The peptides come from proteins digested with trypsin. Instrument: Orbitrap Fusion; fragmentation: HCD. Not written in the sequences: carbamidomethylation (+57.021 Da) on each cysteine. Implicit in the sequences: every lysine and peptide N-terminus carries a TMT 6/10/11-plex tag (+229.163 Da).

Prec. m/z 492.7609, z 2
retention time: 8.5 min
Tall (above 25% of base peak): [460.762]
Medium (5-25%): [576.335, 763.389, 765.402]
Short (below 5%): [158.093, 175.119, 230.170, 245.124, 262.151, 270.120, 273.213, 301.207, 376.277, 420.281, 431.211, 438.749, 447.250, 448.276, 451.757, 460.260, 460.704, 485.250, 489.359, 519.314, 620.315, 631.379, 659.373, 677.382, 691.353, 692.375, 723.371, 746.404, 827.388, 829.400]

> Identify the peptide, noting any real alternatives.
AFAGM(ox)SR
Reliability: 99%
Close rivals: none close

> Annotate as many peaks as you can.
ion	m/z
y1	175.119
y2	262.151
b1	301.207
b2	448.276
b3	519.314
b4	576.335
b5	723.371
y1-NH3	158.093
y2-NH3	245.124
y6-CH4SO	620.315
b5-CH4SO	659.373
b6-CH4SO	746.404
a1	273.213
a2	420.281
precursor-CH4SO++	460.762
tag ion	230.170

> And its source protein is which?
Calcium-dependent protein kinase (CHLRE_13g571700v5, A8HSJ3), residues 345 to 351.

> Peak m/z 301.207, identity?
m/z 301.207: b1, the first residue (A), charge 1+.

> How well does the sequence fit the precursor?
Theory gives m/z 492.7603; the error is then +1.1 ppm.